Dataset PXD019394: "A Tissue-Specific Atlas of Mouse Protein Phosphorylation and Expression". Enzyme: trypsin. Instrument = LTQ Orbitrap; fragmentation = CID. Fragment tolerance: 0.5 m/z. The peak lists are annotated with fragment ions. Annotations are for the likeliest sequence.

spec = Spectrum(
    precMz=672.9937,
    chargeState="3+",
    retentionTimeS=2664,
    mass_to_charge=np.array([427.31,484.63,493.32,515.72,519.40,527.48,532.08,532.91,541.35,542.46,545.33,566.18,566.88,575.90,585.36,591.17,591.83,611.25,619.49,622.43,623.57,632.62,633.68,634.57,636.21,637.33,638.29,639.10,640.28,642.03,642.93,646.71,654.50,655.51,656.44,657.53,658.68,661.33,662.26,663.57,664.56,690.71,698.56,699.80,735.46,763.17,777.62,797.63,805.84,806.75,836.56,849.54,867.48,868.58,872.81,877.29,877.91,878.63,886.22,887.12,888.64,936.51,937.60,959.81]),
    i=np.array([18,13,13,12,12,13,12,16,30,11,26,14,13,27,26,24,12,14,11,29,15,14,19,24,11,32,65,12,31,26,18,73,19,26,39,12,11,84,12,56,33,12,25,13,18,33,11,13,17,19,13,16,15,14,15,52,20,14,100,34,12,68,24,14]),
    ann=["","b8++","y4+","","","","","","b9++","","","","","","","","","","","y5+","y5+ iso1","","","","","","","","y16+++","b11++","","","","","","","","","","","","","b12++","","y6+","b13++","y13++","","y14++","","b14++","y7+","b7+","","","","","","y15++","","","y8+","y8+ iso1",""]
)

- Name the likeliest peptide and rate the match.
  VFC(+57.02)GHEHTLSNLEFAQK [high, 99%]

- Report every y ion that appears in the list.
  y4, y5, y6, y7, y8, y13, y14, y15 and y16.

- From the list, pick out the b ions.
  b7, b8, b9, b11, b12, b13 and b14.